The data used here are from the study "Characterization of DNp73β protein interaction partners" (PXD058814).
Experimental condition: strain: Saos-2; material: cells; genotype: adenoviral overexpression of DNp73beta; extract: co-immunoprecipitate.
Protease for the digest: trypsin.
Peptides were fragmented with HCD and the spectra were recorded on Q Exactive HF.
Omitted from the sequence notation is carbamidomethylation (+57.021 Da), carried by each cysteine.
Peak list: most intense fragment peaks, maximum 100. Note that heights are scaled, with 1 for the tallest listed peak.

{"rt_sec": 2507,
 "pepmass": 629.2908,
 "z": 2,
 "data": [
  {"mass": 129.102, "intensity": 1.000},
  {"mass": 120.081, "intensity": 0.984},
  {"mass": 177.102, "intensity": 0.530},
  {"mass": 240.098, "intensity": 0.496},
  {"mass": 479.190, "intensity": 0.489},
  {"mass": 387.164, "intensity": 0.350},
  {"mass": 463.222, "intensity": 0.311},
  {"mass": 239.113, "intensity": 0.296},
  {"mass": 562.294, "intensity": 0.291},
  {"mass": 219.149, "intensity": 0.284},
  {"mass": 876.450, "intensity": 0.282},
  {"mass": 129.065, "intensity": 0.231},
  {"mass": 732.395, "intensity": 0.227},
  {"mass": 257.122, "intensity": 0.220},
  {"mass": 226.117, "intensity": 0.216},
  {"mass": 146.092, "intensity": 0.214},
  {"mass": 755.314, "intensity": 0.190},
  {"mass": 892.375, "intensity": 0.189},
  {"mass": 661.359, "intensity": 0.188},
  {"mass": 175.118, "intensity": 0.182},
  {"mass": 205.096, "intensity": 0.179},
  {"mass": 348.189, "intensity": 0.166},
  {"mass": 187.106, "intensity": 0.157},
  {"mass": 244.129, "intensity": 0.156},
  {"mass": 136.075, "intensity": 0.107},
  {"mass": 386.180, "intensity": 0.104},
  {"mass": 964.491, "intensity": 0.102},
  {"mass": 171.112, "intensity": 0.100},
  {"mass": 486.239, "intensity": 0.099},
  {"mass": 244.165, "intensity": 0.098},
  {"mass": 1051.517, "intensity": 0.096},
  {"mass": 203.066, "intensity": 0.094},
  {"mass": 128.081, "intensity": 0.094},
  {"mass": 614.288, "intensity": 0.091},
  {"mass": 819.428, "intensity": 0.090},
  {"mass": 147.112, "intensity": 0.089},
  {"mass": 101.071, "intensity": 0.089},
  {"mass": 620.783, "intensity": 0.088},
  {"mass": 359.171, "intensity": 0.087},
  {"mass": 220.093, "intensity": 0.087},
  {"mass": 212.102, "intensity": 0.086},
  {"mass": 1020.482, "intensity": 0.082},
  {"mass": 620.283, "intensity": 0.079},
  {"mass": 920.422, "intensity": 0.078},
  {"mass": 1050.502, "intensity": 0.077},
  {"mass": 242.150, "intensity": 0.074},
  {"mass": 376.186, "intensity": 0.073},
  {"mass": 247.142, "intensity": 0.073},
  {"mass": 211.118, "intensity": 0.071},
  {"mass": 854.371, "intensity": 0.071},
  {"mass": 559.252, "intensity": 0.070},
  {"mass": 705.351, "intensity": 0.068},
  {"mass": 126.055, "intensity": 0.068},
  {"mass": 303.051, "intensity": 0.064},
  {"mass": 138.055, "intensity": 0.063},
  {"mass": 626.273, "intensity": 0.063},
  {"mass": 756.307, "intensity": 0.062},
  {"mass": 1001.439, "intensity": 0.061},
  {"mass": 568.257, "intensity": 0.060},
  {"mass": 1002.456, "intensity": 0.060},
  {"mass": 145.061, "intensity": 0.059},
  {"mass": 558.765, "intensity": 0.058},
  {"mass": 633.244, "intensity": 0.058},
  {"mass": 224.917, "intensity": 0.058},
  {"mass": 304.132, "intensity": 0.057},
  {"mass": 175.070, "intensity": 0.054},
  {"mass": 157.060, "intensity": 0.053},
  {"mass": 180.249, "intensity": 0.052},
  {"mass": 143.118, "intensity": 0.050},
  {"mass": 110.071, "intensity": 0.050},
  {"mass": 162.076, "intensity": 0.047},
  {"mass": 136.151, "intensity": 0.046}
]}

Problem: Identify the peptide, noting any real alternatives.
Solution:
* QQFVEYDKNS (high, 99%)

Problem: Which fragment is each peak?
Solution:
m/z 220.093: y2
m/z 348.189: y3
m/z 463.222: y4
m/z 626.273: y5
m/z 755.314: y6
m/z 854.371: y7
m/z 1001.439: y8
m/z 257.122: b2
m/z 203.066: y2-NH3
m/z 239.113: b2-H2O
m/z 240.098: b2-NH3
m/z 386.180: b3-H2O
m/z 387.164: b3-NH3
m/z 486.239: b4-NH3
m/z 614.288: b5-H2O
m/z 892.375: b7-H2O
m/z 1020.482: b8-H2O
m/z 568.257: b9-NH3(2+)
m/z 101.071: a1
m/z 620.283: p-H2O(2+)
m/z 620.783: p-NH3(2+)
m/z 376.186: internal FVE
m/z 120.081: F immonium
m/z 136.075: Y immonium